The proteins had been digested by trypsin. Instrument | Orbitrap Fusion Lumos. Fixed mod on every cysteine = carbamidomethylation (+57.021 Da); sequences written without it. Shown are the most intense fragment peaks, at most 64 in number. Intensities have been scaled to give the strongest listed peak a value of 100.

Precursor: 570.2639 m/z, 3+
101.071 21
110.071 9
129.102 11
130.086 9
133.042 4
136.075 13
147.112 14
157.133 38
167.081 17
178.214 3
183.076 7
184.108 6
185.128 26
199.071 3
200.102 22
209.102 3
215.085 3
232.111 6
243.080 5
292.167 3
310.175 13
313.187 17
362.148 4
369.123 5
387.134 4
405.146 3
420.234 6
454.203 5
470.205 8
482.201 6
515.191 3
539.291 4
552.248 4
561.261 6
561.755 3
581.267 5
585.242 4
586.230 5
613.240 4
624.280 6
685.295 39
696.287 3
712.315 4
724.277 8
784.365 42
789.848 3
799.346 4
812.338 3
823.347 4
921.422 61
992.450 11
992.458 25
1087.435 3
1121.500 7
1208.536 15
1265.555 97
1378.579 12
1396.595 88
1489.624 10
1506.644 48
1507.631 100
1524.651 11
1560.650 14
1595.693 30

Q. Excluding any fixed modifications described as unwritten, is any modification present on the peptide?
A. No, nothing to report.

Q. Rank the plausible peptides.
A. IAQMGSEAHVNTCYK
Match confidence: firm

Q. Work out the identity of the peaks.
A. {"101.07": "immonium Q", "110.07": "immonium H", "129.10": "y1-H2O", "130.09": "y1-NH3", "133.04": "immonium C(cam)", "136.08": "immonium Y", "147.11": "y1", "157.13": "a2", "185.13": "b2", "200.10": "internal AQ", "209.10": "internal AH", "292.17": "y2-H2O", "310.18": "y2", "313.19": "b3", "454.20": "b9-H2O^2", "470.21": "y3", "552.25": "y9-H2O^2", "561.26": "y9^2", "624.28": "y11-H2O^2", "685.30": "y5", "784.37": "y6", "921.42": "y7", "992.46": "y8", "1121.50": "y9", "1208.54": "y10", "1265.56": "y11", "1378.58": "y12-H2O", "1396.60": "y12", "1506.64": "y13-H2O", "1507.63": "y13-NH3", "1524.65": "y13", "1595.69": "y14"}

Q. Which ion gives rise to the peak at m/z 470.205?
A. m/z: 470.205 | Ion: y3 | Description: the last 3 residues (CYK), charge 1+

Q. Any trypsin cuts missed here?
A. None.

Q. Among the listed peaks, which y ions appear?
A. y1, y2, y3, y5, y6, y7, y8, y9, y10, y11, y12, y13 and y14.